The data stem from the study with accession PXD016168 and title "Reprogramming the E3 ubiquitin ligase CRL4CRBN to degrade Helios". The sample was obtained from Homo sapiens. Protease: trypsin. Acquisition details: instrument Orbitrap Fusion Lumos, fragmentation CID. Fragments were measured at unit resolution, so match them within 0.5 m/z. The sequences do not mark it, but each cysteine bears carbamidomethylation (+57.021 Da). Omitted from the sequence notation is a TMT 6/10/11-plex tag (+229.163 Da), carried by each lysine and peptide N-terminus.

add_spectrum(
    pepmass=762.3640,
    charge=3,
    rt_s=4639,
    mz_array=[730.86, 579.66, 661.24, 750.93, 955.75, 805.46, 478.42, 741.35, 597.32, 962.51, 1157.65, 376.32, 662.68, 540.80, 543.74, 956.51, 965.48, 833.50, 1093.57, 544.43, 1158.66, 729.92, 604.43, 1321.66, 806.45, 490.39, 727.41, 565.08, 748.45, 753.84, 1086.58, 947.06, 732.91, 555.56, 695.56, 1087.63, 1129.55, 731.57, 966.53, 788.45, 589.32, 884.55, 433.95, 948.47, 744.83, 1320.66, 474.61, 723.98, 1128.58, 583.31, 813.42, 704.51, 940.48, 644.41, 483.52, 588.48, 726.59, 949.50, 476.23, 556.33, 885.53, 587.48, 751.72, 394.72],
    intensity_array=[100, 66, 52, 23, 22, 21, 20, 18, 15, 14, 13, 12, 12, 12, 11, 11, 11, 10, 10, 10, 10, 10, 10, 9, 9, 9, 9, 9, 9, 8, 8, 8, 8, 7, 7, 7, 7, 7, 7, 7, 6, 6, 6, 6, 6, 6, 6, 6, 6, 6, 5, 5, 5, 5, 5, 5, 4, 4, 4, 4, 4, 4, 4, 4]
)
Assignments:
376.32 → y1
478.42 → b7^2
490.39 → y2
543.74 → b8^2
565.08 → y8^2
579.66 → b9^2
604.43 → y3
644.41 → y4-NH3
661.24 → b10^2 or y4
748.45 → y5
750.93 → y12^2
788.45 → y6-NH3
805.46 → y6
806.45 → y6 13C
884.55 → b6
885.53 → b6 13C
948.47 → y7-NH3
949.50 → y7-NH3 13C
955.75 → b16^2
965.48 → y7
966.53 → y7 13C
1086.58 → b8
1087.63 → b8 13C
1128.58 → y8
1157.65 → b9
1158.66 → b9 13C
1320.66 → b10
Call: SGM[Oxidation]YTVAMAYCGSGNNK
Certainty: 98%
Precursor error: +0.4 ppm
Cleavages seen: 11 of 16
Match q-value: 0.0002
Organism: Homo sapiens
Measured neutral mass: 2284.070 Da
Residues whose order the peaks leave open: S1-T5, S13-G14